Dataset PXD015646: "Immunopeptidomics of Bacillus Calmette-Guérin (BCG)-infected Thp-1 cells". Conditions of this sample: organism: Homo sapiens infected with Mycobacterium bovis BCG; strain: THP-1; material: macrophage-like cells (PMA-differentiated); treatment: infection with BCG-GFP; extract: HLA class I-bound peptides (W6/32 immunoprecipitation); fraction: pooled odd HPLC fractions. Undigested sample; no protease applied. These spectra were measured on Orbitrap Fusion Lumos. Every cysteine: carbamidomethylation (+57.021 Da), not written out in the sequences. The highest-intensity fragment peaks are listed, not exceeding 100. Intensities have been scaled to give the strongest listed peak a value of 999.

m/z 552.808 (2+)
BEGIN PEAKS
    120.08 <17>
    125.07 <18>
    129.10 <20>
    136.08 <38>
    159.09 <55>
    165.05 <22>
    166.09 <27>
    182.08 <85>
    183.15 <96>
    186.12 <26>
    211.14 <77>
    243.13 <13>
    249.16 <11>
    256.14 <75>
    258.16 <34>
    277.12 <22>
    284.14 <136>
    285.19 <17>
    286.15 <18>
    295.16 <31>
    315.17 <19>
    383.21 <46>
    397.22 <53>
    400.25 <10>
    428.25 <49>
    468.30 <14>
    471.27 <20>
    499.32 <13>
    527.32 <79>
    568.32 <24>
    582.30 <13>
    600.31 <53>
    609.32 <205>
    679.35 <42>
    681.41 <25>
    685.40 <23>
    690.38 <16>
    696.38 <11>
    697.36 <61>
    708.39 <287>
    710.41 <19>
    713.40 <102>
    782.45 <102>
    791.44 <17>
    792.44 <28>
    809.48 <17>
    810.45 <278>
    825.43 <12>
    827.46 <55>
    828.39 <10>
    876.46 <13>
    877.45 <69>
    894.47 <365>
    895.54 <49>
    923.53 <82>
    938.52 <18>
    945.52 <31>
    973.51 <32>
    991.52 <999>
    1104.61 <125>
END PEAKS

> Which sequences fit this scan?
LPWVGKELY (99%)

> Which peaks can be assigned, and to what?
ion	m/z
imm. Y	136.08
imm. W	159.09
y1	182.08
a2	183.15
int GK	186.12
b2	211.14
int EL	243.13
int PW-CO	256.14
int WV-CO	258.16
int PW	284.14
int VGK	285.19
int WV	286.15
y2	295.16
int GKE	315.17
int PWV	383.21
b3	397.22
int GKEL	428.25
int WVGK	471.27
int PWVGK	568.32
y5	609.32
b6	681.41
y6-H2O	690.38
int PWVGKE	697.36
y6	708.39
a7	782.45
b7-H2O	792.44
b7	810.45
y7-H2O	876.46
y7-NH3	877.45
y7	894.47
a8	895.54
b8	923.53
y8-H2O	973.51
y8	991.52
prec	1104.61

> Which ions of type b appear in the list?
b2, b3, b6, b7 and b8.